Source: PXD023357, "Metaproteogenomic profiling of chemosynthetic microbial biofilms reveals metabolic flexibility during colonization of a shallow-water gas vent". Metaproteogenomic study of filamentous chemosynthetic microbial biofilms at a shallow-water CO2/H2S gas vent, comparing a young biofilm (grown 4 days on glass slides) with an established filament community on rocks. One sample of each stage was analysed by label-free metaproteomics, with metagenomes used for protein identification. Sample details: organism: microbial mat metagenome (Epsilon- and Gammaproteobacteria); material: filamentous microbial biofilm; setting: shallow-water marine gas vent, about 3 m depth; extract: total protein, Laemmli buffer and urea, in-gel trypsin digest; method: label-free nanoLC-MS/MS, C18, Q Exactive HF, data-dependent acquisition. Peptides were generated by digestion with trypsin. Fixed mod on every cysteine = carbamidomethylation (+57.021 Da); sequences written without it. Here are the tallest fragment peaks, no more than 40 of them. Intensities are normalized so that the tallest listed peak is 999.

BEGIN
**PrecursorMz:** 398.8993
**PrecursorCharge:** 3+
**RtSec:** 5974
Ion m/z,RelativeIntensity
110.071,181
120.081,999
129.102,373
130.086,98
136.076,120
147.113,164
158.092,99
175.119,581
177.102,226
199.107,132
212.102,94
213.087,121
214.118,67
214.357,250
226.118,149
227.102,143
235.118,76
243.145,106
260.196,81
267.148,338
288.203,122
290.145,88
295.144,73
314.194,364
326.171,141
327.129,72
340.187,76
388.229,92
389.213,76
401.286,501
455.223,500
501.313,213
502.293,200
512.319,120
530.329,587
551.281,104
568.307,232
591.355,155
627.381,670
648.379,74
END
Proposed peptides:
* KNPDIPELLR [secure]
Modified residues: none
Molecular formula: C53H91N15O16
Theoretical neutral mass: 1193.6768 Da
Precursor error: -0.6 ppm
Matched intensity: 55%
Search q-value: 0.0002
Neutral mass: 1193.676 Da
Residues whose order the peaks leave open: K1-N2, P3-D4
Peak labels: y1-NH3 = 158.092, y1 = 175.119, PE-CO internal = 199.107, NP internal = 212.102, PD internal = 213.087, b2-NH3 = 226.118, PE internal = 227.102, b2 = 243.145, y2 = 288.203, y5^2 = 314.194, PDI internal = 326.171, NPD internal = 327.129, IPE internal = 340.187, y3 = 401.286, b4 = 455.223, y4-H2O = 512.319, y4 = 530.329, b5-NH3 = 551.281, b5 = 568.307, y5 = 627.381